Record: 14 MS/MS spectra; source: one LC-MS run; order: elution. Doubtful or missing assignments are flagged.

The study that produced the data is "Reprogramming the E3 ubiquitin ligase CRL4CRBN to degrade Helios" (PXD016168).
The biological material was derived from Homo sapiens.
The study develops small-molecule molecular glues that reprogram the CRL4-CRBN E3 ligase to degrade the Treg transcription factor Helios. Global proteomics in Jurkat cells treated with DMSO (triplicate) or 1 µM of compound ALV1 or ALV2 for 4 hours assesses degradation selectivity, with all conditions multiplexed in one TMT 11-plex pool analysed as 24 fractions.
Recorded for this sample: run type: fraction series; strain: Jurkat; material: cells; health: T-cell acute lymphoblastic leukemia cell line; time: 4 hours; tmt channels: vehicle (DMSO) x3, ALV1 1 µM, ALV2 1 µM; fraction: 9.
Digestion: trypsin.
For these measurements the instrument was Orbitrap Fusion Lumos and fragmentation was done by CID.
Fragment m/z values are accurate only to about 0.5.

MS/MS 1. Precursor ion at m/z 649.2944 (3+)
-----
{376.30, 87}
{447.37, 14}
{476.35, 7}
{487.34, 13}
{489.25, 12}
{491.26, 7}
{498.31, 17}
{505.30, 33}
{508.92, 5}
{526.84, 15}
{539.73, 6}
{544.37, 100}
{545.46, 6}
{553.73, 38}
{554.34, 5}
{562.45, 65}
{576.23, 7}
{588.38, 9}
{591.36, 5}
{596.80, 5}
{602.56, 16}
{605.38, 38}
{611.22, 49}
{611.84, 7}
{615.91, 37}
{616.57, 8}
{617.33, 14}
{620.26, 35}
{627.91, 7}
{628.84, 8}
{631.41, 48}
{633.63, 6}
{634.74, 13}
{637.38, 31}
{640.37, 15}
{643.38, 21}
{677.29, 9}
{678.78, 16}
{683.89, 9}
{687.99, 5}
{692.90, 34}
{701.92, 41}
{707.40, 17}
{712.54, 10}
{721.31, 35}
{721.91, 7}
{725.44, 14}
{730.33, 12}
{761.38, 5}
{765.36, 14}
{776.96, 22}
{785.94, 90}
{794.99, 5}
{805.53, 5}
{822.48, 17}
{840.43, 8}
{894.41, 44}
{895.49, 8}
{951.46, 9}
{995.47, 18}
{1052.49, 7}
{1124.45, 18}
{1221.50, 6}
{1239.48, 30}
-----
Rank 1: no peptide assigned

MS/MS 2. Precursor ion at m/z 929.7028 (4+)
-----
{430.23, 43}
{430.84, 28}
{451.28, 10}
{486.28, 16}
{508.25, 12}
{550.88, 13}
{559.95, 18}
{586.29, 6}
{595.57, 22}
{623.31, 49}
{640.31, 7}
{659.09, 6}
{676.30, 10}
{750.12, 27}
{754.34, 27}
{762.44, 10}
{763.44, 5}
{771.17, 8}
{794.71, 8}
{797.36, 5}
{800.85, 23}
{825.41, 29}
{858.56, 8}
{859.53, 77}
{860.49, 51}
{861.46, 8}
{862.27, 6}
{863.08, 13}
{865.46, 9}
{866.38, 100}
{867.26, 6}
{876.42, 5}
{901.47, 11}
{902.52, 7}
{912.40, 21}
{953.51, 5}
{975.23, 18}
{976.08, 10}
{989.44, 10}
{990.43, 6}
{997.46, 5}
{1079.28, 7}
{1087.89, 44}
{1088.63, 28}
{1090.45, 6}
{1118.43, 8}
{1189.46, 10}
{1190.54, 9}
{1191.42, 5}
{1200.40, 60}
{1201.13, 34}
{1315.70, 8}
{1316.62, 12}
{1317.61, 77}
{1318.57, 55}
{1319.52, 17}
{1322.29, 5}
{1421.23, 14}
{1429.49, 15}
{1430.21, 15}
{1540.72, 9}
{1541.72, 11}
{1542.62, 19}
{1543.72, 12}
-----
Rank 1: [TMT6plex]-DGGGENTEEAQPQPQPQPQPQAQSQPPSSN[Deamidated]K[TMT6plex], 80%
Peak identities: 430.23 (y6++); 559.95 (b9++); 750.12 (y12++); 762.44 (y5+); 763.44 (y5+ 13C); 859.53 (y6+); 975.23 (y16++); 989.44 (b8+); 990.43 (b8+ 13C); 1087.89 (y18++); 1090.45 (a9+); 1118.43 (b9+); 1189.46 (b10+); 1190.54 (b10+ 13C); 1200.40 (y20++); 1317.61 (b11+); 1318.57 (b11+ 13C); 1429.49 (b25++); 1542.62 (b13+); 1543.72 (b13+ 13C)

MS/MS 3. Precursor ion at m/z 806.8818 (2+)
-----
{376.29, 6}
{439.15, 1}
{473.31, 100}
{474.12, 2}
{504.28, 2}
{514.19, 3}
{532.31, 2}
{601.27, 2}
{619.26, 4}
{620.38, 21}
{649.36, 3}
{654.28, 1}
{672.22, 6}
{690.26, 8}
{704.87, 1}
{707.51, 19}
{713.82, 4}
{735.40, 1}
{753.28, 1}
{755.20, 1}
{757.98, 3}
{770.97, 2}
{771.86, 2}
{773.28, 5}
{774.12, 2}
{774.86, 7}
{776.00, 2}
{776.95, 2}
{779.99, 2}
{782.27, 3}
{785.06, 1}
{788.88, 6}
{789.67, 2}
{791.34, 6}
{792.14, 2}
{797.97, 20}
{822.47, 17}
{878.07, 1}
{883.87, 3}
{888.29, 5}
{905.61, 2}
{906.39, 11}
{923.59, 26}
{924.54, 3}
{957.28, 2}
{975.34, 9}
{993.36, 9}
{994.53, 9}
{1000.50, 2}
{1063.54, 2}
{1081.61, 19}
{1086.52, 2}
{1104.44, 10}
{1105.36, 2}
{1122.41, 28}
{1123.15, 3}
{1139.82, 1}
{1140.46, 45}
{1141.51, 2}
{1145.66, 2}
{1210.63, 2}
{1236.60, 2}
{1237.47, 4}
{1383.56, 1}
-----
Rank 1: GEESESATDSFPK[TMT6plex], 99%
Modifications: a TMT 6/10/11-plex tag on K13 | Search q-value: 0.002 | Protein's organism: Homo sapiens
Peak identities: 376.29 (y1+); 473.31 (y2+); 474.12 (y2+ 13C); 514.19 (b5-H2O+); 601.27 (b6-H2O+); 619.26 (b6+); 620.38 (y3+); 649.36 (y10++); 672.22 (b7-H2O+); 690.26 (b7+); 707.51 (y4+); 713.82 (y11++); 773.28 (b8-H2O+); 774.12 (b8-H2O+ 13C); 791.34 (b8+); 797.97 (prec-H2O++); 822.47 (y5+); 888.29 (b9-H2O+); 905.61 (y6-H2O+); 906.39 (b9+); 923.59 (y6+); 924.54 (y6+ 13C); 975.34 (b10-H2O+); 993.36 (b10+); 994.53 (y7+); 1063.54 (y8-H2O+); 1081.61 (y8+); 1122.41 (b11-H2O+); 1140.46 (b11+); 1141.51 (b11+ 13C); 1237.47 (b12+)

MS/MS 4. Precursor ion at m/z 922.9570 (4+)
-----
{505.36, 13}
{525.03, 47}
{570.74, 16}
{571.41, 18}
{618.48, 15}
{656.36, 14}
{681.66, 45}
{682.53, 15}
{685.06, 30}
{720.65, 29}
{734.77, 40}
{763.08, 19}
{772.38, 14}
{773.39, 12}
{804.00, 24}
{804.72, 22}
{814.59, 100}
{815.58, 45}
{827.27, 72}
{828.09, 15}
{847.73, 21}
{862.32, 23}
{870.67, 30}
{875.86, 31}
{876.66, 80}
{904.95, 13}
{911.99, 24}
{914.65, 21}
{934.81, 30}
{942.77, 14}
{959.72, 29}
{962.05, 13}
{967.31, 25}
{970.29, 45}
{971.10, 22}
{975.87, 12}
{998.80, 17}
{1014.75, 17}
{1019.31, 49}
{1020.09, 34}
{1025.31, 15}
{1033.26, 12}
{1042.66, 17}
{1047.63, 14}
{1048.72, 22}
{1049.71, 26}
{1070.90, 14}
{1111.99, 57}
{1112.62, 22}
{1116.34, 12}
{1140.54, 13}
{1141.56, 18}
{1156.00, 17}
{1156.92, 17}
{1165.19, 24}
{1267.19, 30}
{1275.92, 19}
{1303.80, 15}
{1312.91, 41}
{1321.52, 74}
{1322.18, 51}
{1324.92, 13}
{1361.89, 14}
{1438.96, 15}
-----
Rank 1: [TMT6plex]-GSGFGHN[Ammonia-loss]GVDGNGVGQSQAGSGSTPSEPHPVLEK[TMT6plex], 55%; alternatively [TMT6plex]-GSGFGHNGVDGN[Ammonia-loss]GVGQSQAGSGSTPSEPHPVLEK[TMT6plex], 10%
Peak identities (best match): 505.36 (y2+); 525.03 (y7++); 570.74 (b10++); 618.48 (y3+); 656.36 (b12++); 681.66 (y10++); 685.06 (b13++); 734.77 (b14++); 763.08 (b15++); 772.38 (b6+); 804.00 (y13++); 814.59 (y5+); 815.58 (y5+ 13C); 827.27 (b16++); 847.73 (y14++); 870.67 (b17++); 970.29 (b19++); 975.87 (y17++); 998.80 (b20++); 1019.31 (y18++); 1025.31 (b9+); 1048.72 (y7+); 1070.90 (b22++); 1111.99 (y20++); 1140.54 (b10+); 1321.52 (b27++); 1361.89 (y10+)

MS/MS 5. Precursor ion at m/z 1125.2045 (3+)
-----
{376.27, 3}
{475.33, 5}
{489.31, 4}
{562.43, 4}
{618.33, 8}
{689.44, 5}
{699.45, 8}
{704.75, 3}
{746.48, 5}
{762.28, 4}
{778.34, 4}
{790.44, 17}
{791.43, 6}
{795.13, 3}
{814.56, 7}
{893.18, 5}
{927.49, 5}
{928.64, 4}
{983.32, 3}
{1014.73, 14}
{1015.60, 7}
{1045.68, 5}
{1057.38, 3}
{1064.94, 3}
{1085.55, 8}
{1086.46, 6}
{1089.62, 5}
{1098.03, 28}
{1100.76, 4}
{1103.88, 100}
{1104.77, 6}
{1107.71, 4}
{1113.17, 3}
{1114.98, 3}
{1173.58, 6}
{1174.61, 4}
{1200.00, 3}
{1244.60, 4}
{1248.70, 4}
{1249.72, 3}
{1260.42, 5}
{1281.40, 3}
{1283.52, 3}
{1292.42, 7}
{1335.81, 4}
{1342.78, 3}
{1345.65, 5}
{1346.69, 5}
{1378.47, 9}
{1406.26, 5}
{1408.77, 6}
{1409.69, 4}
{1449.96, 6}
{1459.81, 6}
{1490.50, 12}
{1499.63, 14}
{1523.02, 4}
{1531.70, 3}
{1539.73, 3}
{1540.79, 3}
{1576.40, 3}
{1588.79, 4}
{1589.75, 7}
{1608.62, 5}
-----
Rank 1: [TMT6plex]-MQEATPSAQATNETQM[Oxidation]C[Carbamidomethyl]YASLDHSVK[TMT6plex] via the M+1 peak, 99%
Modifications: a TMT 6/10/11-plex tag on the N-terminus, oxidation on M16, carbamidomethylation on C17 and a TMT 6/10/11-plex tag on K26 | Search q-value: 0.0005 | Protein's organism: Homo sapiens
Peak identities: 376.27 (y1+); 475.33 (y2+); 489.31 (b2+); 562.43 (y3+); 618.33 (b3+); 689.44 (b4+); 699.45 (y4+); 790.44 (b5+); 791.43 (b5+ 13C); 814.56 (y5+); 893.18 (y13++); 927.49 (y6+); 1014.73 (y7+ or y15++); 1045.68 (b8+); 1064.94 (y16++); 1085.55 (y8+); 1086.46 (y8+ 13C); 1100.76 (y17++); 1173.58 (b9+); 1174.61 (b9+ 13C); 1200.00 (y19++); 1244.60 (b10+); 1248.70 (y9+); 1249.72 (y9+ 13C); 1292.42 (y21++); 1342.78 (y22++); 1345.65 (b11+); 1346.69 (b11+ 13C); 1378.47 (y23++); 1406.26 (b23++); 1408.77 (y10+); 1409.69 (y10+ 13C); 1459.81 (b12+); 1490.50 (b25-H2O++); 1499.63 (b25++); 1588.79 (b13+)

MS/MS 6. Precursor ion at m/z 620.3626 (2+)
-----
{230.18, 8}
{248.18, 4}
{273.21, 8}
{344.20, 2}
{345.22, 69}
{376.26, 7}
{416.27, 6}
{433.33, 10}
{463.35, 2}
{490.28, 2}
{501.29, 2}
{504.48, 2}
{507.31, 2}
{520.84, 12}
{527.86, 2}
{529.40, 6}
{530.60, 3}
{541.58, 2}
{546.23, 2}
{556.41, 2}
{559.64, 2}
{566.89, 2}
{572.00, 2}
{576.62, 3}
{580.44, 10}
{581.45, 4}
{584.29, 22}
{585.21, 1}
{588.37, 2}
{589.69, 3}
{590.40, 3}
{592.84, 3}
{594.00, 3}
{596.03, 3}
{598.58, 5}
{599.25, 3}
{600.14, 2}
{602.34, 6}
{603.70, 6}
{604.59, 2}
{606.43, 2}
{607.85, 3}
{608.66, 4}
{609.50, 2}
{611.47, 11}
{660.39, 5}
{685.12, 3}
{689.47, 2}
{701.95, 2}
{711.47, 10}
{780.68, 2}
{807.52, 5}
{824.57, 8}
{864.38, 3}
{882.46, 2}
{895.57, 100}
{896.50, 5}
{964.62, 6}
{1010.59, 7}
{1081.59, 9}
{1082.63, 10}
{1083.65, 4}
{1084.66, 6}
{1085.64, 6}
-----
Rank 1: [TMT6plex]-N[Deamidated]AIMFGK[TMT6plex], 98%
Modifications: a TMT 6/10/11-plex tag on the N-terminus, deamidation on N1 and a TMT 6/10/11-plex tag on K7 | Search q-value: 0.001 | Protein's organism: Homo sapiens
Peak identities: 345.22 (b1+); 376.26 (y1+); 433.33 (y2+); 501.29 (a3+); 529.40 (b3+); 580.44 (y3+); 581.45 (y3+ 13C); 611.47 (prec-H2O++); 660.39 (b4+); 711.47 (y4+); 824.57 (y5+); 864.38 (b6+); 895.57 (y6+); 896.50 (y6+ 13C)

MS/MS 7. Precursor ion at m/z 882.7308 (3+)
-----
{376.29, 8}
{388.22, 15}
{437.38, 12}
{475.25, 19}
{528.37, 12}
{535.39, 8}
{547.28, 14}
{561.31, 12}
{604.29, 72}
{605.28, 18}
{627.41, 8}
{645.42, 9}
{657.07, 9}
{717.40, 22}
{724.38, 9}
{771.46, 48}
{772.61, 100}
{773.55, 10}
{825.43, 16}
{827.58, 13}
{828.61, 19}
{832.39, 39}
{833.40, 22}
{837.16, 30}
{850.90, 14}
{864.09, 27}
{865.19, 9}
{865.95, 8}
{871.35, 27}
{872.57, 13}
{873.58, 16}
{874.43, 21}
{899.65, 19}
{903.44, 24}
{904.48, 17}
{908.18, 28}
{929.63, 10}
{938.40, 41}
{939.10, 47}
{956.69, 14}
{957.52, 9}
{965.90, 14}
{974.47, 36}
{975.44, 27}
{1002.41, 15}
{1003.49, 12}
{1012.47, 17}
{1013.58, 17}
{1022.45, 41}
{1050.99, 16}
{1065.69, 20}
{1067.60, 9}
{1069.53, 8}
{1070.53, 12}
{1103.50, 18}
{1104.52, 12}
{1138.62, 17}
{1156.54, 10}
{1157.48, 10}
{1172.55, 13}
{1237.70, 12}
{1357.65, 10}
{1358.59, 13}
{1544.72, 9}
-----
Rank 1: [TMT6plex]-SASPD[Dehydrated]DDLGSSNWEAADLGNEER, 30%; alternatively [TMT6plex]-SASPDD[Dehydrated]DLGSSNWEAADLGNEER, 30%; alternatively [TMT6plex]-SASPDDD[Dehydrated]LGSSNWEAADLGNEER, 30%
Protein's organism: Homo sapiens
Peak identities (best match): 388.22 (b2+); 475.25 (b3+); 547.28 (y4+); 604.29 (y5+); 605.28 (y5+ 13C); 645.42 (y11++); 717.40 (y6+); 772.61 (b13++); 832.39 (y7+); 833.40 (y7+ 13C); 837.16 (b14++); 874.43 (y16++); 903.44 (y8+); 904.48 (y8+ 13C); 908.18 (b16++); 965.90 (b17++); 974.47 (y9+); 975.44 (y9+ 13C); 1012.47 (b8+); 1022.45 (b18++); 1069.53 (b9+); 1103.50 (y10+); 1104.52 (y10+ 13C); 1138.62 (b10-H2O+); 1156.54 (b10+); 1357.65 (b12+)

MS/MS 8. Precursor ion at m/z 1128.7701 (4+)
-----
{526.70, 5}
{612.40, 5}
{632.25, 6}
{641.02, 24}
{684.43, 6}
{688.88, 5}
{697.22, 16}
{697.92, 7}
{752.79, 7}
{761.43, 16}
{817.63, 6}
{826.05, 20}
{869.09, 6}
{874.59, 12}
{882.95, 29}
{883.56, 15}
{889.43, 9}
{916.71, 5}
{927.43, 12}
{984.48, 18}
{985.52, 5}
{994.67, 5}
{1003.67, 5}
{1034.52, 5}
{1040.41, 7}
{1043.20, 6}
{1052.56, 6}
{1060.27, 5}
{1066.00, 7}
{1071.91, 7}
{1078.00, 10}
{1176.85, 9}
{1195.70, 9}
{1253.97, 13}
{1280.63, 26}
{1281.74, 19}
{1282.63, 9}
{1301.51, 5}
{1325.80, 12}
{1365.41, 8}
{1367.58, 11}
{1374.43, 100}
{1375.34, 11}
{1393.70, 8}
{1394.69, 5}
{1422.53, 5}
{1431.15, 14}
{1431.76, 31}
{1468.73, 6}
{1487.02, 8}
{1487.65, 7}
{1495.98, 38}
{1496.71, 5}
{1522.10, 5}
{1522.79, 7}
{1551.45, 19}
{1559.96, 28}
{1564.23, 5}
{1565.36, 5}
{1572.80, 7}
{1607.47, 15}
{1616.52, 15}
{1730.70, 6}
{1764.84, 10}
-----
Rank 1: [TMT6plex]-MHNYNYGGNLQENPSGPSLMHGQTWTSPAQGPGYSQGYR via the M+1 peak, 85%
Modifications: a TMT 6/10/11-plex tag on the N-terminus | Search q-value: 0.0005 | Protein's organism: Homo sapiens
Peak identities: 526.70 (b6++); 612.40 (b3+); 641.02 (b9++ or y12++); 684.43 (y13++); 697.22 (b10++); 761.43 (b11++); 826.05 (b12++); 882.95 (b13++); 889.43 (b5+); 927.43 (y8+); 984.48 (y9+); 985.52 (y9+ 13C); 1003.67 (b16++); 1034.52 (b6-H2O+); 1052.56 (b6+); 1078.00 (y30+++ or b27+++); 1176.85 (b30+++); 1195.70 (b31+++); 1253.97 (y23++); 1280.63 (y12+ or b9+); 1325.80 (y25++); 1367.58 (y13+); 1374.43 (y26++); 1393.70 (b10+); 1394.69 (b10+ 13C); 1431.15 (y27++); 1468.73 (y14+); 1495.98 (y28++); 1559.96 (y29++); 1572.80 (b26++); 1607.47 (b27-H2O++ or y30-H2O++); 1616.52 (y30++ or b27++); 1764.84 (b13+)

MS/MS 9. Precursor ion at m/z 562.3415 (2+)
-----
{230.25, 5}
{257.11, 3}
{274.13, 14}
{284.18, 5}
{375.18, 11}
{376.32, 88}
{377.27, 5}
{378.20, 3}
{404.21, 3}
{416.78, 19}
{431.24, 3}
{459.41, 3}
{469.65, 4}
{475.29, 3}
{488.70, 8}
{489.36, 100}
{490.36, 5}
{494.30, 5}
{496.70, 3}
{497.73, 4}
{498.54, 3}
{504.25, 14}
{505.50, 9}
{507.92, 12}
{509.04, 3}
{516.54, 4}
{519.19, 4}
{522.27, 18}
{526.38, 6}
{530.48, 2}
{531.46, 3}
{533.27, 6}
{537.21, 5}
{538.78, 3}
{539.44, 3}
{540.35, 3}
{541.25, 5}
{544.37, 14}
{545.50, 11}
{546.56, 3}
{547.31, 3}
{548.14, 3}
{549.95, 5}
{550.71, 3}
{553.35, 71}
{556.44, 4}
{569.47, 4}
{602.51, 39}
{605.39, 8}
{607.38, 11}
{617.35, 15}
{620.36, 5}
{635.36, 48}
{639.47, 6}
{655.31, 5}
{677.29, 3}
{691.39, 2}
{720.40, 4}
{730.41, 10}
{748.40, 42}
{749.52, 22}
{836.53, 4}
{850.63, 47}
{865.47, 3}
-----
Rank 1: LC[Carbamidomethyl]TFILK[TMT6plex], 99%
Modifications: carbamidomethylation on C2 and a TMT 6/10/11-plex tag on K7 | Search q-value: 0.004 | Protein's organism: Homo sapiens
Peak identities: 274.13 (b2+); 375.18 (b3+); 376.32 (y1+); 377.27 (y1+ 13C); 416.78 (y5-H2O++); 489.36 (y2+); 490.36 (y2+ 13C); 494.30 (a4+); 504.25 (b4-H2O+); 522.27 (b4+); 553.35 (prec-H2O++); 602.51 (y3+); 607.38 (a5+); 617.35 (b5-H2O+); 635.36 (b5+); 720.40 (a6+); 730.41 (b6-H2O+); 748.40 (b6+); 749.52 (y4+); 850.63 (y5+)

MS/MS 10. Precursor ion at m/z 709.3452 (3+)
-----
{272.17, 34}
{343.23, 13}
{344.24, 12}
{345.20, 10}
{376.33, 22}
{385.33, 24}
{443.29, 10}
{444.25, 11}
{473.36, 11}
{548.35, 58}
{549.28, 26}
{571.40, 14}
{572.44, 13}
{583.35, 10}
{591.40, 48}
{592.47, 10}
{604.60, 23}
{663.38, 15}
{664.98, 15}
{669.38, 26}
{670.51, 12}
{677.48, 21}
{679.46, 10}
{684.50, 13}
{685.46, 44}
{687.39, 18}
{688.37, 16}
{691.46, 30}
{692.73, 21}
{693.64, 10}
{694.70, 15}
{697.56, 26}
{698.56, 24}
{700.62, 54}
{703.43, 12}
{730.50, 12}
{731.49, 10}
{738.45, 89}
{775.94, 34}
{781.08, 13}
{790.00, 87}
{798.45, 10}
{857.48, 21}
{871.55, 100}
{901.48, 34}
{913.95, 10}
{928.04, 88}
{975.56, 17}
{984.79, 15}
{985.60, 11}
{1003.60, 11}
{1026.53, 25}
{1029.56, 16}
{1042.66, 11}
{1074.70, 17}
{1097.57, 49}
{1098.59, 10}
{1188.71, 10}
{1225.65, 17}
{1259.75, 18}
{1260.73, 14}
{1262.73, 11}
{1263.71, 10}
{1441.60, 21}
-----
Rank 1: [TMT6plex]-DVFFYQAD[Dehydrated]DEHYIPR, 40%; alternatively [TMT6plex]-DVFFYQADD[Dehydrated]EHYIPR, 35%; alternatively [TMT6plex]-DVFFYQADDE[Dehydrated]HYIPR, 15%
Peak identities (best match): 272.17 (y2+); 343.23 (y5++ or y8+++); 385.33 (y3+); 444.25 (b2+); 548.35 (y4+); 591.40 (b3+); 592.47 (b3+ 13C); 685.46 (y5+); 703.43 (prec-H2O+++); 738.45 (b4+); 781.08 (b11-H2O++); 790.00 (b11++); 871.55 (b12++); 901.48 (b5+); 928.04 (b13++); 1026.53 (y8+); 1029.56 (b6+); 1097.57 (y9+); 1098.59 (y9+ 13C); 1225.65 (y10+); 1441.60 (b10+)

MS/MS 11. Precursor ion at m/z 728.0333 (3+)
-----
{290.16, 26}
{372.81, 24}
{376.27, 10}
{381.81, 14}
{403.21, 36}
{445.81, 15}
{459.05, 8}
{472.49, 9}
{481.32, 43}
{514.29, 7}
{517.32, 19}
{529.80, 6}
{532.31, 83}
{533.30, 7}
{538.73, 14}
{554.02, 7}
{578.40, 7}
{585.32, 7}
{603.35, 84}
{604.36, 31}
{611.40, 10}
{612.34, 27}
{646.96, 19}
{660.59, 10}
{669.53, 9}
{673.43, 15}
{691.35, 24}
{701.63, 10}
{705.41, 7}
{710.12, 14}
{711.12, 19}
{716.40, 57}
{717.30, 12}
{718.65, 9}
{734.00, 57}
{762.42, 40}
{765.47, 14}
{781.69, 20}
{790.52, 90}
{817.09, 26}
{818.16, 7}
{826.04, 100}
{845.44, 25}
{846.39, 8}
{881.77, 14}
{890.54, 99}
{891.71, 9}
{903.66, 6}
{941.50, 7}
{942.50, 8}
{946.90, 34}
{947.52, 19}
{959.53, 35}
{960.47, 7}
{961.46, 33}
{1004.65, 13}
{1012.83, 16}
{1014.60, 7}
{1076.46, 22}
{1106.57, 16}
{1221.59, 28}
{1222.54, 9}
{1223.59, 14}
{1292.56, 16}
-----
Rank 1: [TMT6plex]-SSLSSAQADFNQ[Deamidated]LAELDR, 90%; alternatively [TMT6plex]-SSLSSAQADFN[Deamidated]QLAELDR, 5%
Modifications: a TMT 6/10/11-plex tag on the N-terminus and deamidation on Q12 | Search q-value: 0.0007 | Protein's organism: Homo sapiens
Peak identities (best match): 290.16 (y2+); 376.27 (a2+); 403.21 (y3+); 481.32 (b8++); 514.29 (y4-H2O+); 517.32 (b3+); 529.80 (b9-H2O++); 532.31 (y4+); 533.30 (y4+ 13C); 538.73 (b9++); 554.02 (y9++); 585.32 (y5-H2O+); 603.35 (y5+); 611.40 (y10++); 612.34 (b10++); 646.96 (y11++); 669.53 (b11++); 673.43 (b5-H2O+); 691.35 (b5+); 711.12 (y12++); 716.40 (y6+); 717.30 (y6+ 13C); 734.00 (b12++); 762.42 (b6+); 790.52 (b13++); 817.09 (b14-H2O++); 826.04 (b14++); 845.44 (y7+); 846.39 (y7+ 13C); 890.54 (b7+ or b15++); 941.50 (y8-H2O+); 942.50 (y8-NH3+); 946.90 (b16++); 959.53 (y8+); 960.47 (y8+ 13C); 961.46 (b8+); 1004.65 (b17++); 1076.46 (b9+); 1106.57 (y9+); 1221.59 (y10+); 1222.54 (y10+ 13C); 1223.59 (b10+); 1292.56 (y11+)

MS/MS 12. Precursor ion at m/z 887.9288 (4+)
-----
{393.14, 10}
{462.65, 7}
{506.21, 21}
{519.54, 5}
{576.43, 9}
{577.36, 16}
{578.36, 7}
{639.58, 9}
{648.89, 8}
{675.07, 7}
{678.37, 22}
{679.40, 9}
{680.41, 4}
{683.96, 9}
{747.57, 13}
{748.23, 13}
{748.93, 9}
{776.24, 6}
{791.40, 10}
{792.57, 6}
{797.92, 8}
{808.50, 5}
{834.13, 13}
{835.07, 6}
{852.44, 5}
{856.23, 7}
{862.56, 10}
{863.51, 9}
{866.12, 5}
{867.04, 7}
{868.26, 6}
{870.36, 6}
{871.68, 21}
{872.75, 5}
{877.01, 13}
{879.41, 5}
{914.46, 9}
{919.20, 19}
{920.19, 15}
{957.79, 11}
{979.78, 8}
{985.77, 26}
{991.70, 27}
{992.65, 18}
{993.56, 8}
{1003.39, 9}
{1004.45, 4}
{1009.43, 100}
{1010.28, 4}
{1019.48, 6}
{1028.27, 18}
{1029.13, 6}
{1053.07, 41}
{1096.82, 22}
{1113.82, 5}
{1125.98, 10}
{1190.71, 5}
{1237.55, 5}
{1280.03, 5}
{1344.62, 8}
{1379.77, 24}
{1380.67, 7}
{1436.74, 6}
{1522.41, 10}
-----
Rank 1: [TMT6plex]-LHSQEVDLGSAQGDGLM[Oxidation]AGNDSEEALTALMSR via the M+1 peak, 98%
Modifications: a TMT 6/10/11-plex tag on the N-terminus and oxidation on M17 | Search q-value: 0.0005 | Protein's organism: Homo sapiens
Peak identities: 393.14 (y3+); 506.21 (y4+); 576.43 (b8++); 577.36 (y5+); 578.36 (y5+ 13C); 678.37 (y6+); 679.40 (y6+ 13C); 683.96 (b11++); 747.57 (y14++); 748.23 (b12++); 791.40 (y7+); 792.57 (y7+ 13C); 834.13 (b14++); 862.56 (y8+); 919.20 (b16++); 991.70 (y9+); 1028.27 (b18++); 1113.82 (b20++); 1436.74 (y13+)

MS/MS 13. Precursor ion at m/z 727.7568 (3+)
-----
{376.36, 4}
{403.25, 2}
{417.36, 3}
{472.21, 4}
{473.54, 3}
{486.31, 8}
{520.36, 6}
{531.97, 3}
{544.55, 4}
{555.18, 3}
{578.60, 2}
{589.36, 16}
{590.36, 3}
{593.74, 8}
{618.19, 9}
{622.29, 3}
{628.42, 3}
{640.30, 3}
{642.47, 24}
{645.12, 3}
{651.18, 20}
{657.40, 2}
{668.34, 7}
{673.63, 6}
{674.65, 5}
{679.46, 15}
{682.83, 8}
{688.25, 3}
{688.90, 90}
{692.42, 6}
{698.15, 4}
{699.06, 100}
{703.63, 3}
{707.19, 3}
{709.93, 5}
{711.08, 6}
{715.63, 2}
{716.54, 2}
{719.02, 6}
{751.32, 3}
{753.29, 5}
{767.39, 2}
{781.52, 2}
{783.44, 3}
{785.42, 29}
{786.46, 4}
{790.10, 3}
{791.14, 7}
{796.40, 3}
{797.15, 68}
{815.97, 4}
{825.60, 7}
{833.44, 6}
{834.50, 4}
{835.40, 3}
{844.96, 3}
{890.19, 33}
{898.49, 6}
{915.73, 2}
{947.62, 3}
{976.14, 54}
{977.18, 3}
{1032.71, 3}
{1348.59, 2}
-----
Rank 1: [TMT6plex]-K[TMT6plex]VGLDPSQLPVGEN[Deamidated]GIV, 98%
Modifications: a TMT 6/10/11-plex tag on the N-terminus, a TMT 6/10/11-plex tag on K1 and deamidation on N14 | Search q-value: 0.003 | Protein's organism: Homo sapiens
Peak identities: 403.25 (y4+); 486.31 (b5++); 589.36 (y6+); 590.36 (y6+ 13C); 642.47 (b8++); 688.25 (y7+); 699.06 (b9++); 715.63 (a3+); 785.42 (y8+); 786.46 (y8+ 13C); 797.15 (b11++); 825.60 (b12++); 890.19 (b13++); 898.49 (y9+); 947.62 (b14++); 976.14 (b15++); 1032.71 (b16++)

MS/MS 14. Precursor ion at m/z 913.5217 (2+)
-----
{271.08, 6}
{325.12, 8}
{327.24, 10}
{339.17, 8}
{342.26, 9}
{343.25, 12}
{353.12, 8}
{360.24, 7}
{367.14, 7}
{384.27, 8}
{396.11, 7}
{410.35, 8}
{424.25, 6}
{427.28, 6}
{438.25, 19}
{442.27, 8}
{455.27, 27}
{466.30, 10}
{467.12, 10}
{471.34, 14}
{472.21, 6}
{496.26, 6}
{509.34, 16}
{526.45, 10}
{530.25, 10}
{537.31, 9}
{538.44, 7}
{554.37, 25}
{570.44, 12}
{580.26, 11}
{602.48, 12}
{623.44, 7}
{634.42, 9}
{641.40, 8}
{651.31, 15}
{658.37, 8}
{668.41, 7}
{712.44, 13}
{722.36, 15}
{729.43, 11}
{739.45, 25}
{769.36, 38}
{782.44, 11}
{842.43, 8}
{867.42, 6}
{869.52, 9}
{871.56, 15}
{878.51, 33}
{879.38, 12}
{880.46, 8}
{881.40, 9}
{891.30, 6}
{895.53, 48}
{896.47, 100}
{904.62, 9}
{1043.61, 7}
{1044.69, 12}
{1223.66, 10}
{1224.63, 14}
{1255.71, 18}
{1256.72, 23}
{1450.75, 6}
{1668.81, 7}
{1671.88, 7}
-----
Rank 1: no confident match